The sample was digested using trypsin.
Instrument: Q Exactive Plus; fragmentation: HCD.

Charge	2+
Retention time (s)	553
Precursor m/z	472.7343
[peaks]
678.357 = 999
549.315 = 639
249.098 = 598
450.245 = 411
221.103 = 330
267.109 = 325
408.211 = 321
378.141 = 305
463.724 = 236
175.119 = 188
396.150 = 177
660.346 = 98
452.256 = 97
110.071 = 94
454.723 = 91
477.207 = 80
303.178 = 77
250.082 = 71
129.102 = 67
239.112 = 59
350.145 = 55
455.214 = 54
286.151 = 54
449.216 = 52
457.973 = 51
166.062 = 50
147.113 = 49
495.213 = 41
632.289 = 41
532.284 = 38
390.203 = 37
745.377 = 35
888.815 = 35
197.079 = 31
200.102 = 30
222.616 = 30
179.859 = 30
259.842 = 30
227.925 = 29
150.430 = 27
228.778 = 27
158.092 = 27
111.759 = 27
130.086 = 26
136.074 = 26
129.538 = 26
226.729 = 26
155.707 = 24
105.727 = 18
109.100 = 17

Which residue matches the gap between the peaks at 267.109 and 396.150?
Subtraction gives 129.041, which matches the residue mass of glutamate (E) (129.043).

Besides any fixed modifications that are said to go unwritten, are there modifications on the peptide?
Modifications to report: none.

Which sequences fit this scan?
{"EHEVFQR": "high, 99%"}

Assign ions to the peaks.
immonium H at 110.071 | y1-NH3+ at 158.092 | y1+ at 175.119 | a2+ at 239.112 | b2-H2O+ at 249.098 | b2+ at 267.109 | y2-NH3+ at 286.151 | y2+ at 303.178 | b3-H2O+ at 378.141 | b3+ at 396.150 | y6++ at 408.211 | y3+ at 450.245 | precursor-H2O++ at 463.724 | b4-H2O+ at 477.207 | y4-NH3+ at 532.284 | y4+ at 549.315 | y5-H2O+ at 660.346 | y5+ at 678.357